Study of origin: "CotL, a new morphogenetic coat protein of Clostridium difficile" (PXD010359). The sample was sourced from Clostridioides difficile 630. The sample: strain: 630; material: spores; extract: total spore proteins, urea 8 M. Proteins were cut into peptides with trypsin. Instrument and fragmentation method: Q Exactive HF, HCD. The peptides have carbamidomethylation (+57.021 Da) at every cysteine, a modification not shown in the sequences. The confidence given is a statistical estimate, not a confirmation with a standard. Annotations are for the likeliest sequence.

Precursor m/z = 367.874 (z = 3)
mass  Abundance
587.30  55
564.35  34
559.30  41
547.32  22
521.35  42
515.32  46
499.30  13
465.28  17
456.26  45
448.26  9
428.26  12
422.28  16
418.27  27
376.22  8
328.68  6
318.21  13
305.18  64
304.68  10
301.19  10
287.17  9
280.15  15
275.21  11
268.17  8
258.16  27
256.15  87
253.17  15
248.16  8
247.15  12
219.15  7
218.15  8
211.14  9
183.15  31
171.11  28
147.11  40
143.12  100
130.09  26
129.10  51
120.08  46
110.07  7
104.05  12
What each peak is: 147.11 is y1 +K; 248.16 is y2 +T; 305.18 is y3 +G; 418.27 is y4 +I; 515.32 is y5 +P; 258.16 is y5++; 456.26 is b4; 587.30 is b5 +M; 129.10 is y1-H2O; 130.09 is y1-NH3; 287.17 is y3-H2O; 253.17 is b2-NH3; 428.26 is a4; 559.30 is a5; 268.17 is internal PIG; 104.05 is imm. M
Best candidate: LREGMPIGTK, confident
Modified residues: none | Molecular formula: C47H84N14O14S | Intensity explained: 47% | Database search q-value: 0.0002 | From protein: Large ribosomal subunit protein uL5 (rplE, Q18CH2) | Taxon: Clostridioides difficile | Order not fixed by the main ion series: L1-G4